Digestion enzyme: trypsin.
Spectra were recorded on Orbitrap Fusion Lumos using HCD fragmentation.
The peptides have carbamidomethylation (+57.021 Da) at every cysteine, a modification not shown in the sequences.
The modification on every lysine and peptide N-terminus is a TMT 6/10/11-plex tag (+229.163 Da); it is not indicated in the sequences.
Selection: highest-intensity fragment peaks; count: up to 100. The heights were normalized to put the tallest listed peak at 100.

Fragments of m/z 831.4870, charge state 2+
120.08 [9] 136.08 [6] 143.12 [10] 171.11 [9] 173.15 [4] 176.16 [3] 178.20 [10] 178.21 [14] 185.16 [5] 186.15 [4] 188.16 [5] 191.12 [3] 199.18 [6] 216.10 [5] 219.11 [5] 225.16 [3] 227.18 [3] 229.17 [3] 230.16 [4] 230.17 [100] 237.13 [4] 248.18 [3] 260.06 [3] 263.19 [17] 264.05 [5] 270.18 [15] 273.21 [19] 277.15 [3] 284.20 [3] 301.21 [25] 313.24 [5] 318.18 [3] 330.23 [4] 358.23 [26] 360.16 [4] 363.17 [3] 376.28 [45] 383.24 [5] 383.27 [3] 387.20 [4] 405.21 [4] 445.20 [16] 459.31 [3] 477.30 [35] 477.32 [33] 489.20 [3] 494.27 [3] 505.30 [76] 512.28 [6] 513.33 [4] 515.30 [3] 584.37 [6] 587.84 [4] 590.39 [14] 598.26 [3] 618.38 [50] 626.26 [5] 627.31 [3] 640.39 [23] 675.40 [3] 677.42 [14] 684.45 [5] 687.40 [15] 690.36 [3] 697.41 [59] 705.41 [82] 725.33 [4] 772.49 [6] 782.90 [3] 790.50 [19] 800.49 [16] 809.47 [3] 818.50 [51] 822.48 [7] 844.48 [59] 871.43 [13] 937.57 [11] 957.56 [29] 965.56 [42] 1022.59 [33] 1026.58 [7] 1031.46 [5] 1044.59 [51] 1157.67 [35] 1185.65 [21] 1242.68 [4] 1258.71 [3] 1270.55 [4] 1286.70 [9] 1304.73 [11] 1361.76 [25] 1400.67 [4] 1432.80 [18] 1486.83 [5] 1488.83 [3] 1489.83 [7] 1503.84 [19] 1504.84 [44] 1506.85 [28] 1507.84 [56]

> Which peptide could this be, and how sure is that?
{"AGFLSLFGYTK": "99%"}

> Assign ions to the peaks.
230.17 cleaved tag, 705.41 b5, 505.30 b3, 697.41 y4, 844.48 y5, 1044.59 y7, 818.50 b6, 618.38 b4, 376.28 y1, 965.56 b7, 477.30 a3, 1157.67 y8, 1022.59 b8, 477.32 y2, 957.56 y6, 358.23 b2, 301.21 b1, 1361.76 y10, 640.39 y3, 1185.65 b9, 273.21 a1, 790.50 a6, 800.49 b6-H2O, 687.40 b5-H2O, 590.39 a4, 677.42 a5, 937.57 a7, 1286.70 b10, 120.08 imm(F), 822.48 precursor-H2O++, 1026.58 y7-H2O, 136.08 imm(Y), 405.21 int. GFLS, 330.23 a2, 459.31 y2-H2O, 1258.71 a10, 318.18 int. GFL

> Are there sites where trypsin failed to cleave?
Count: 0.